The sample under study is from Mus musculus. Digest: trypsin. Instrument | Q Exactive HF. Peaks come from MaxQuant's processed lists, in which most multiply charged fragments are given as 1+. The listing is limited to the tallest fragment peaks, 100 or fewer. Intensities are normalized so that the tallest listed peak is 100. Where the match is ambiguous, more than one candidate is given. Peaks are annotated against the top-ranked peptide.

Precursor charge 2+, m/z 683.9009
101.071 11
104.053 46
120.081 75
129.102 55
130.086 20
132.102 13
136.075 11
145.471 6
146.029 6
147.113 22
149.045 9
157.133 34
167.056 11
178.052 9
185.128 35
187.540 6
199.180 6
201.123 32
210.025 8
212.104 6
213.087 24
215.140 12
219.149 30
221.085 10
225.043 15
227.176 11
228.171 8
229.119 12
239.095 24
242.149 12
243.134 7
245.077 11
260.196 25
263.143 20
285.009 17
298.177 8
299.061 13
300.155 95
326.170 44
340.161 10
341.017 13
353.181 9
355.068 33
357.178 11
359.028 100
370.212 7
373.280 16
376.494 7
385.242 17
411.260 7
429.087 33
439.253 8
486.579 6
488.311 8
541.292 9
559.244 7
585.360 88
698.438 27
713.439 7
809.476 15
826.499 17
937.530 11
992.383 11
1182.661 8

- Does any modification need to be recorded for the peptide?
  No, nothing to report.

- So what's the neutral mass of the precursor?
  1365.787 Da [(m/z − 1.00728) × 2].

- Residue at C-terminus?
  K, lysine.

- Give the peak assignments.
  - 101.07: Imm-Q
- 129.10: y1-H2O
- 130.09: y1-NH3
- 147.11: y1
- 157.13: a2
- 185.13: b2
- 260.20: y2
- 300.16: b3
- 326.17: LPD internal
- 357.18: DLQ internal
- 373.28: y3
- 439.25: LPDI internal
- 488.31: y4
- 541.29: b5
- 585.36: y5
- 698.44: y6
- 809.48: y7-NH3
- 826.50: y7
- 937.53: y8-NH3
- 1182.66: y10

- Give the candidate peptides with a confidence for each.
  {"LADLQQLPDILK": "confident"}